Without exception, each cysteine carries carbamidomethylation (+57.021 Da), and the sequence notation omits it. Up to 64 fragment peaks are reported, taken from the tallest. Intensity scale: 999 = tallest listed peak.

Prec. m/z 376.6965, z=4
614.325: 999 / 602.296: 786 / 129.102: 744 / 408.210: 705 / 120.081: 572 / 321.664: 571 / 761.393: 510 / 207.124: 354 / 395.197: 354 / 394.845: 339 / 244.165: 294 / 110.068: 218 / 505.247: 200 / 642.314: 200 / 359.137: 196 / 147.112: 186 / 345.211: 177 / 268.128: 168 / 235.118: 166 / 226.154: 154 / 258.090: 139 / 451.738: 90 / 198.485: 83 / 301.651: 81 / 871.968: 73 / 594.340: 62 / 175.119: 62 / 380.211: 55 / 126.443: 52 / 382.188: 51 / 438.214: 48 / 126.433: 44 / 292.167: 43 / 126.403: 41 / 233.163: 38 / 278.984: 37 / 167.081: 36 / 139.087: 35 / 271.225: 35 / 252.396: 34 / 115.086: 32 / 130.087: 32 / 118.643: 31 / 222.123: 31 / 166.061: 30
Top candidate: RGGHPHFIPCTPK (0.99)
Modifications: only the fixed ones
Chemical formula: C67H102N22O16S
Theoretical neutral mass: 1502.7565 Da
Mass error: +0.3 ppm
Matched intensity: 77%
Backbone bonds with an ion: 8 of 12
Protein's organism: Sordaria macrospora
Observed mass: 1502.757 Da
Order taken from the database: R1-H4, P5-H6
Assigned peaks:
147.112,y(1)
244.165,y(2)
345.211,y(3)
505.247,y(4)
602.296,y(5)
301.651,y(5)++
408.210,b(4)
642.314,b(6)
321.664,b(6)++
395.197,b(7)++
451.738,b(8)++
129.102,y(1)-H2O
130.087,y(1)-NH3
226.154,y(2)-H2O
380.211,a(4)
614.325,a(6)
207.124,internal-HP-CO
235.118,internal-HP
258.090,internal-PC
359.137,internal-PCT
382.188,internal-PHF
120.081,Imm-F

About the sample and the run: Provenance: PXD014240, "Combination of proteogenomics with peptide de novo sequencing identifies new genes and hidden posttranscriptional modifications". This sample is of Sordaria macrospora origin. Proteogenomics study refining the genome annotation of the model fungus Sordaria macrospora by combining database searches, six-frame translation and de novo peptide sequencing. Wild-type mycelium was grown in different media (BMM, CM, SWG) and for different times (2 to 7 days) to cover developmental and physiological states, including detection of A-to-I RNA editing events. The sample: strain: R19027 (wild type); genotype: wild type; genome: PRJNA391581; material: mycelium; time: 7 days; medium: BMM liquid medium; method: trypsin digestion, pH 8. Cleavage enzyme: trypsin.